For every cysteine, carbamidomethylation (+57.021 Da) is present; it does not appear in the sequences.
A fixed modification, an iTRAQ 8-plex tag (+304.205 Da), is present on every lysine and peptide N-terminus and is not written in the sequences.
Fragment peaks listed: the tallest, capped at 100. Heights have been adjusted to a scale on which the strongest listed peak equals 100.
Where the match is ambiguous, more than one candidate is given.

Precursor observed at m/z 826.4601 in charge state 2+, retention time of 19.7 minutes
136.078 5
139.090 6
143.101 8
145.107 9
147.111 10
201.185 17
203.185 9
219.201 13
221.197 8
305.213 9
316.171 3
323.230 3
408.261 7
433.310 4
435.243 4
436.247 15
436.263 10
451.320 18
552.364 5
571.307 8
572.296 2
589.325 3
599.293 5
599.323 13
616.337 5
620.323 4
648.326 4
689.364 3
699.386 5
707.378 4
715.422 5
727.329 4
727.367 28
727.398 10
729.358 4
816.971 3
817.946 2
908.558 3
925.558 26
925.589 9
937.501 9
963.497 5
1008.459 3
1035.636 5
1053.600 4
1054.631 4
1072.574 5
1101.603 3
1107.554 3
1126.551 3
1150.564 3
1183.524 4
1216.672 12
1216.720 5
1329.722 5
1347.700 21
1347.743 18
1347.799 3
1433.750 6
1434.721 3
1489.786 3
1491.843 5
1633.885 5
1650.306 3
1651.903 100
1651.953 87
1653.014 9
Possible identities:
* MYQPLYTK	firm, 99%
Mods: only the fixed ones | Chemical formula: C63[13C]14H122N16[15N]2O19S | Precursor error: -12.6 ppm | Cleavages seen: 6 of 7 | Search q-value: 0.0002 | Order not shown by the fragments: P4-L5
Ion assignments:
imm Y: 136.078
a1: 408.261
b1: 436.247
y1: 451.320
y2: 552.364
a2: 571.307
b2: 599.323
a3: 699.386
y3: 715.422
b3: 727.367
prec-NH3^2+: 817.946
y5: 925.558
b5: 937.501
y6: 1053.600
y7: 1216.672

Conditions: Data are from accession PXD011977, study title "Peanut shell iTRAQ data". Species sampled: Arachis hypogaea. The sample: run type: fraction series; material: shell; extract: high-pH reversed-phase peptide fraction; itraq channels: mixed treatment conditions. Digestion: trypsin. Note that the instrument was TripleTOF 5600.